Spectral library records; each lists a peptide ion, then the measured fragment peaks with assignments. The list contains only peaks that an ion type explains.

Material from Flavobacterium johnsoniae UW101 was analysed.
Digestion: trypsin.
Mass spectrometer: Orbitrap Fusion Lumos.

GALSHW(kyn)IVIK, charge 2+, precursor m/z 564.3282
886.510   23 <y7>
868.463   29 <b8>
799.478   15 <y6>
769.395   34 <b7>
662.421   16 <y5>
656.312   24 <b6>
528.255   21 <internal-LSHW(kyn)>
472.347   8 <y4>
466.239   8 <b5>
443.759   15 <y7++>
441.223   7 <internal-HW(kyn)I>
415.171   15 <internal-SHW(kyn)>
400.243   12 <y6++>
359.264   8 <y3>
260.196   25 <y2>
242.149   7 <b3>
159.091   100 <imm. W>
147.112   60 <y1>
130.085   30 <y1-NH3>
129.101   37 <y1-H2O>
Confidence in the match: 0.90